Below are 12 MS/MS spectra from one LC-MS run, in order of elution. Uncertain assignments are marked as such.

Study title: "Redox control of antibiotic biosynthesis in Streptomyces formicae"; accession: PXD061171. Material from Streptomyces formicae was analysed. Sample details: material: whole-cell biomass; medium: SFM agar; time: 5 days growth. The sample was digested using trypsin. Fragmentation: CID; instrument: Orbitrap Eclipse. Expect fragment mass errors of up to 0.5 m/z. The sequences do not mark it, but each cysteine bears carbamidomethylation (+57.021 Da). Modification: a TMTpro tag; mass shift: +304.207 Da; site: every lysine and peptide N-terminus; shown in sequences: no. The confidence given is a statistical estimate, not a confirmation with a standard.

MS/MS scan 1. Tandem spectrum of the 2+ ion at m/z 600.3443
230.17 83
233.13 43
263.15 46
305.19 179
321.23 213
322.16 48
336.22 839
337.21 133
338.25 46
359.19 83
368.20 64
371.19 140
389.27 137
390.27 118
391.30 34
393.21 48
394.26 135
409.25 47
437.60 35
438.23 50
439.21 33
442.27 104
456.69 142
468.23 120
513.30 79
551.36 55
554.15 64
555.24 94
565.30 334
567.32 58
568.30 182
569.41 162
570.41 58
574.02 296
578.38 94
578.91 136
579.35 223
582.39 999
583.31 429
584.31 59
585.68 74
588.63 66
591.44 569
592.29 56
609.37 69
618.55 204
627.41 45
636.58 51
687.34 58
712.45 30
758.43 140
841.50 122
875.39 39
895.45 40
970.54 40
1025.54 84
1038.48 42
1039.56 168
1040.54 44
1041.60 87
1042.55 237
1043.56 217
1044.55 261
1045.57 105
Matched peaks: 359.19: y3 +ALR | 687.34: y6 +AQE | 758.43: y7 +A | 442.27: b1 +H | 513.30: b2 +A | 712.45: b4 +AQ | 841.50: b5 +E | 1025.54: b7 +AL | 895.45: b6-NH3 | 591.44: prec-H2O^2
Top hit: HAAQEALR
Confidence in the match: 90%
Mass error: -0.2 ppm
Bond coverage: 5 of 7
Taxon: Streptomyces formicae
Residues the ladder does not order: A3-Q4, A6-L7

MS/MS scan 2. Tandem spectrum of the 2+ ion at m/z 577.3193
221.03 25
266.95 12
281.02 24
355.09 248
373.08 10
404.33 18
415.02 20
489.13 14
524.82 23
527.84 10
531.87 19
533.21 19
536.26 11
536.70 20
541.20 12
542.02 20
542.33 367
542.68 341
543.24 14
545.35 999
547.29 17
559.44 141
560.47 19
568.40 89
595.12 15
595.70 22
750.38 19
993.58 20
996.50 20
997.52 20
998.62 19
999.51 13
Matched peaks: 568.40: prec-H2O^2
Top hit: VAQAM[Oxidation]ASR
Confidence in the match: 60%
Alternative assignments: other, 40%

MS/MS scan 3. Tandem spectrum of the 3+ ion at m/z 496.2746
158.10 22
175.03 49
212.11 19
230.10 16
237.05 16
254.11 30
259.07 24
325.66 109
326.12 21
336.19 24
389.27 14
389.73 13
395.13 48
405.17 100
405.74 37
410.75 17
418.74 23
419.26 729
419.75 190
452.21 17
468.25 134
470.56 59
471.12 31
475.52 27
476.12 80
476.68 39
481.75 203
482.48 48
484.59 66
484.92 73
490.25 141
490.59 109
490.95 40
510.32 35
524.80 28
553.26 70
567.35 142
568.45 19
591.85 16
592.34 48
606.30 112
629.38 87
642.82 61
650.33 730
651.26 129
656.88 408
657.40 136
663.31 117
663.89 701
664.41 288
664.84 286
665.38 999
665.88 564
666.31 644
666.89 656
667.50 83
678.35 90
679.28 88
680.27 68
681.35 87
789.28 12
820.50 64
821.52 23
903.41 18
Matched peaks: 175.03: y1 +R | 553.26: y5 | 650.33: y6 +P | 325.66: y6^2 | 510.32: y9^2 +VNR | 468.25: b1 +Y | 567.35: b2 +V | 681.35: b3 +N | 419.26: b4^2 +R | 524.80: b7^2 +PGG | 606.30: b8^2 +Y | 656.88: b9^2 +T | 158.10: y1-NH3 | 259.07: y2-NH3 | 663.31: b3-H2O | 664.41: b3-NH3 | 820.50: b4-NH3 | 490.25: prec-H2O^3 | 568.45: b2 M+1 | 651.26: y6 M+1 | 821.52: b4-NH3 M+1
Top hit: YVNRPGGYTR
Confidence in the match: 99%
Mass error: +0.4 ppm
Bond coverage: 8 of 9
Taxon: Streptomyces formicae
Residues the ladder does not order: none

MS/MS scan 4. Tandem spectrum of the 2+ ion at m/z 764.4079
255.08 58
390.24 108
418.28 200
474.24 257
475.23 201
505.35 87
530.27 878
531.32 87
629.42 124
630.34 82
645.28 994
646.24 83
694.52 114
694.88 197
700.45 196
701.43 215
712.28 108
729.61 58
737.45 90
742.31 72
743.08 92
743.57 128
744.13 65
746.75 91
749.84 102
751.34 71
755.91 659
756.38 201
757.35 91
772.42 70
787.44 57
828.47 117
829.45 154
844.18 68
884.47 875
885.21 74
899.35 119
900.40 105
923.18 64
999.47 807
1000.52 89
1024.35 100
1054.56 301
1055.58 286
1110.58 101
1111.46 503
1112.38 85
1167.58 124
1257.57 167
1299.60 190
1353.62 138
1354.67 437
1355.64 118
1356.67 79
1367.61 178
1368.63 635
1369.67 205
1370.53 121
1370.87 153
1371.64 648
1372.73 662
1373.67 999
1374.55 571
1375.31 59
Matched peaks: 474.24: y4 | 899.35: y9 | 629.42: b4 | 1054.56: b9 | 1353.62: b12 +PSD | 700.45: b5 or y6 | 828.47: y8 or b7
Top hit: GGPIAAGPEPSDR
Confidence in the match: 90%
Mass error: -0.1 ppm
Bond coverage: 3 of 12
Taxon: Streptomyces formicae
Residues the ladder does not order: G1-I4, A5-E9, P10-D12

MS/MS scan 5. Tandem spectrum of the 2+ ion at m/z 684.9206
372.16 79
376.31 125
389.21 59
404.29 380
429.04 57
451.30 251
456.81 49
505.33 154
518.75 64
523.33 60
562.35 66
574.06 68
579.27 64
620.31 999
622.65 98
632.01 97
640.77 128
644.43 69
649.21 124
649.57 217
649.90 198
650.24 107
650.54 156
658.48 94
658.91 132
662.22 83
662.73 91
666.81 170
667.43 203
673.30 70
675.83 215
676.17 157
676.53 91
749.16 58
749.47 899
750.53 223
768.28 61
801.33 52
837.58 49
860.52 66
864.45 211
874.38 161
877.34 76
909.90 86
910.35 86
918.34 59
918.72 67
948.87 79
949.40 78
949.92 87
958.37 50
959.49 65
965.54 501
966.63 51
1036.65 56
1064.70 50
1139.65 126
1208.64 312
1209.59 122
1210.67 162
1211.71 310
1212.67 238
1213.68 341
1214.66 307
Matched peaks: 451.30: y1 +K | 579.27: y2 +Q | 749.47: y4 +GL | 864.45: y5 +D | 965.54: y6 +T | 404.29: b1 +V | 505.33: b2 +T | 620.31: b3 +D | 562.35: y2-NH3 | 376.31: a1 | 675.83: prec-H2O^2 | 750.53: y4 M+1 | 966.63: y6 M+1
Top hit: VTDGLQK
Confidence in the match: 98%
Mass error: -0.2 ppm
Bond coverage: 5 of 6
Taxon: Streptomyces formicae
Residues the ladder does not order: G4-L5

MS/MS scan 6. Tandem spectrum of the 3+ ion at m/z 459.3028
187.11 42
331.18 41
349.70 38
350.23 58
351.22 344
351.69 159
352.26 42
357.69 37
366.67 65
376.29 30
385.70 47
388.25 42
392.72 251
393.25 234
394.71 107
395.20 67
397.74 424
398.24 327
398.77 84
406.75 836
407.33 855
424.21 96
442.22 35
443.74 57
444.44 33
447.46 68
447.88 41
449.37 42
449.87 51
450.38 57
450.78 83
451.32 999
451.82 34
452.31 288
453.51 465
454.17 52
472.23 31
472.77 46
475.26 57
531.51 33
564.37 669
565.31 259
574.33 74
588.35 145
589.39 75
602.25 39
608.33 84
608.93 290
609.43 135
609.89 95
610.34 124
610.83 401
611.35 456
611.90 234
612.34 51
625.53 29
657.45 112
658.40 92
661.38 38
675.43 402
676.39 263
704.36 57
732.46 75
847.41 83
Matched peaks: 451.32: y1 +K | 564.37: y2 +L | 351.22: y3^2 +H | 394.71: y4^2 +S | 376.29: b1 +A | 475.26: b2 +V | 588.35: b3 +L | 675.43: b4 +S | 406.75: b5^2 +H | 657.45: b4-H2O | 397.74: b5-H2O^2 | 453.51: prec-H2O^3 | 565.31: y2 M+1 | 589.39: b3 M+1
Top hit: AVLSHLK
Confidence in the match: 99%
Mass error: +1.6 ppm
Bond coverage: 6 of 6
Taxon: Streptomyces formicae
Residues the ladder does not order: none

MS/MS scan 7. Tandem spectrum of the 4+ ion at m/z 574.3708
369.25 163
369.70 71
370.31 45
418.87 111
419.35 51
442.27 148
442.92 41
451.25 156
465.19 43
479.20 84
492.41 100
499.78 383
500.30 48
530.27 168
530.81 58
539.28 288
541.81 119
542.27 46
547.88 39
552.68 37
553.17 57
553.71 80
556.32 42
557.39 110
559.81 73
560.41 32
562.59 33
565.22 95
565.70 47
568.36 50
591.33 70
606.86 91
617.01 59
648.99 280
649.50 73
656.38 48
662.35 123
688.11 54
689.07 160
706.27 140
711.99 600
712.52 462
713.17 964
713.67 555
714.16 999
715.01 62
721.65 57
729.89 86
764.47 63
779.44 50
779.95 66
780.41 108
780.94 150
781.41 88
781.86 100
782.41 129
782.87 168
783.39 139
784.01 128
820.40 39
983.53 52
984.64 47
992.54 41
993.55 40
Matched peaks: 451.25: y1 +K | 442.27: y2^2 +K | 499.78: y3^2 +D | 557.39: y4^2 +D | 606.86: y5^2 +V | 656.38: y6^2 +V | 729.89: y7^2 +F | 779.44: y8^2 +V | 369.25: b1^2 +K | 418.87: b2^2 +V | 983.53: b3 +F | 492.41: b3^2 | 541.81: b4^2 +V | 648.99: b6^2 +VD
Top hit: KVFVVDDKK
Confidence in the match: 99%
Mass error: +1.1 ppm
Bond coverage: 8 of 8
Taxon: Streptomyces formicae
Residues the ladder does not order: none

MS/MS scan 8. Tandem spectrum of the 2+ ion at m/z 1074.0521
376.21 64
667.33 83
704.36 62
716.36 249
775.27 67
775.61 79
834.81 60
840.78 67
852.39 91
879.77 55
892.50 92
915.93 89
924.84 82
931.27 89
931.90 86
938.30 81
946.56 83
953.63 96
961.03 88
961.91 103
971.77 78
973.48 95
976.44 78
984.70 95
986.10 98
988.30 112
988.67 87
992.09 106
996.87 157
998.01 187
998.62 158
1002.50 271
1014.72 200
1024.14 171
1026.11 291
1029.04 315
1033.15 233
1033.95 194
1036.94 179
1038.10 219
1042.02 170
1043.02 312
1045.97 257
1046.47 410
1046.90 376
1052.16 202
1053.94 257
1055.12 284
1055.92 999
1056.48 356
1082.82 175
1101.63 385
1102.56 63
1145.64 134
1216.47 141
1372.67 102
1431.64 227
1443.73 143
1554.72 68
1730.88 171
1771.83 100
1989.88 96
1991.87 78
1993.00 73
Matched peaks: 716.36: y6 | 1002.50: y10 | 1101.63: y11 +V | 1216.47: y12 +D | 1372.67: y14 +GV | 1443.73: y15 +A | 1771.83: y18 +AEQ | 376.21: b1 +A | 704.36: b4 +AEQ | 775.61: b5 +A | 1046.47: b8 +GVD | 1145.64: b9 +V | 1431.64: b13 | 1730.88: b16 +AID | 1554.72: y16-NH3 | 1102.56: y11 M+1
Top hit: AAEQAGVDVGGGDAIDELR
Confidence in the match: 90%
Mass error: +3.2 ppm
Bond coverage: 8 of 18
Taxon: Streptomyces formicae
Residues the ladder does not order: A2-Q4, G6-V7, G10-D13, A14-D16, E17-R19

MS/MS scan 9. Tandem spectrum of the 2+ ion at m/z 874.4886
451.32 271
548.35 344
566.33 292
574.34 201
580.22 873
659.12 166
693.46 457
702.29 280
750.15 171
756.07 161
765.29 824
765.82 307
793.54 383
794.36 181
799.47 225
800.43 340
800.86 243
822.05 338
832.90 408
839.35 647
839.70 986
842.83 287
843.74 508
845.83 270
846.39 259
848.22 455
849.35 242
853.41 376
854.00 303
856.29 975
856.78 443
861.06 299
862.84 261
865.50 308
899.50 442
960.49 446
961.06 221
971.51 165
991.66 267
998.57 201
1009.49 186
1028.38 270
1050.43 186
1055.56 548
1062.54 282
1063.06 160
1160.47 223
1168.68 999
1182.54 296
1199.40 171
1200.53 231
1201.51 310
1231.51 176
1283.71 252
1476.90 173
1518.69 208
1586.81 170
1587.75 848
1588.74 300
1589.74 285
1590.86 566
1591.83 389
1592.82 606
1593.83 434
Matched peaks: 899.50: y9 | 998.57: y10 +V | 1055.56: y11 +G | 1168.68: y12 +I | 1283.71: y13 +D | 580.22: b2 +CD | 693.46: b3 +I | 1062.54: b8 | 1476.90: b12 | 865.50: prec-H2O^2
Top hit: CDIGVGGVSITLPR
Confidence in the match: 99%
Mass error: +0.2 ppm
Bond coverage: 7 of 13
Taxon: Streptomyces formicae
Residues the ladder does not order: G6-V8, S9-L12, P13-R14

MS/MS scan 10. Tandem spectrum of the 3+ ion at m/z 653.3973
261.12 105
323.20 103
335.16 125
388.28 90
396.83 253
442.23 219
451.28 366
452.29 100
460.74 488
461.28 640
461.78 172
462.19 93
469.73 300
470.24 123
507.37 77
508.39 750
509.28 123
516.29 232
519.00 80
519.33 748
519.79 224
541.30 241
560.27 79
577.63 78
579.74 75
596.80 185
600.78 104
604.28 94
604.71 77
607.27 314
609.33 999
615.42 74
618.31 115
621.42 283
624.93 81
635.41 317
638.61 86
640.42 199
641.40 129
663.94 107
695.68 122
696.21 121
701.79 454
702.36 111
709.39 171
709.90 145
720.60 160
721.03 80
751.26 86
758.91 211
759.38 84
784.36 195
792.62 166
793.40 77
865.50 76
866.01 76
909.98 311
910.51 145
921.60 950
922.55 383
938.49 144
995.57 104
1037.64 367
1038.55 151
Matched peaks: 442.23: y4 | 541.30: y5 +V | 640.42: y6 +V | 921.60: y9 +PAL | 596.80: y12^2 +TAV | 938.49: b7 | 1037.64: b8 +V | 519.33: b8^2 | 709.39: b12^2 | 758.91: b13^2 +V | 910.51: a7 | 461.28: b2 or y9^2 | 922.55: y9 M+1 | 1038.55: b8 M+1
Top hit: VGAFSTAVPALVVPAVR
Confidence in the match: 90%
Mass error: +0.8 ppm
Bond coverage: 6 of 16
Residues the ladder does not order: V1-S5, T6-A7, P9-L11, P14-R17

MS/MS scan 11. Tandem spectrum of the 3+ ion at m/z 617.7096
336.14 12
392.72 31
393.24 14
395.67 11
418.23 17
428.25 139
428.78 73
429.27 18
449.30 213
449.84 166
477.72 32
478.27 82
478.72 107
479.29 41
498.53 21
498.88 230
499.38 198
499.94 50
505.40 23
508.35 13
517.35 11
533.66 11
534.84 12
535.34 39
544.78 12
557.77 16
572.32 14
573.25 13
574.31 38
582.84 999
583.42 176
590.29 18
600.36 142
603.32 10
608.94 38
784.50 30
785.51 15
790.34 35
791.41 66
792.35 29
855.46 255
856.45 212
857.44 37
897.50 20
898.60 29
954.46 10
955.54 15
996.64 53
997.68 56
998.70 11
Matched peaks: 855.46: y7 | 428.25: y7^2 | 477.72: y8^2 +V | 574.31: b3 +VAV | 784.50: b5 +PL | 897.50: b6 +L | 449.30: b6^2 | 996.64: b7 +V | 498.88: b7^2 | 785.51: b5 M+1
Top hit: VAVPLLVPWNPSVR
Confidence in the match: 90%
Mass error: -1.8 ppm
Bond coverage: 4 of 13
Taxon: Streptomyces formicae
Residues the ladder does not order: V1-V3, P4-L5, P8-R14

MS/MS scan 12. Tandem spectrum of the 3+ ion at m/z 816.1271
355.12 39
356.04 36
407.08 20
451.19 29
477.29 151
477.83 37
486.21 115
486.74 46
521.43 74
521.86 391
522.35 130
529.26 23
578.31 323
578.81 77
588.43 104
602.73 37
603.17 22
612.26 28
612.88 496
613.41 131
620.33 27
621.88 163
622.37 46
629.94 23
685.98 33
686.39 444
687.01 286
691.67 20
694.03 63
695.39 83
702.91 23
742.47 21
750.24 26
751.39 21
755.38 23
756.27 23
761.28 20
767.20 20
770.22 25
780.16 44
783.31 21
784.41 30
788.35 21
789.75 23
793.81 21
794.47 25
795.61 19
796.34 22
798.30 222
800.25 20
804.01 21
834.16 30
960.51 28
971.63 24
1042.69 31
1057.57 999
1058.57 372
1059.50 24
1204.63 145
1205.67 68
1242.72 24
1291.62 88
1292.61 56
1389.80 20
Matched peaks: 960.51: y8 | 1057.57: y9 +P | 1204.63: y10 +F | 602.73: y10^2 | 1291.62: y11 +S | 702.91: y12^2 +L | 588.43: b3 +AVL | 971.63: b7 | 486.21: b7^2 | 1042.69: b8 +A | 521.86: b8^2 | 578.31: b9^2 +L | 1242.72: b10 +S | 621.88: b10^2 | 1389.80: b11 +F | 695.39: b11^2 | 612.88: b10-H2O^2 | 686.39: b11-H2O^2 | 1058.57: y9 M+1 | 1205.67: y10 M+1 | 1292.61: y11 M+1
Top hit: AVLPQSAALSFPFPVEDVVR
Confidence in the match: 90%
Mass error: +0.1 ppm
Bond coverage: 7 of 19
Taxon: Streptomyces formicae
Residues the ladder does not order: A1-L3, P4-A7, F13-R20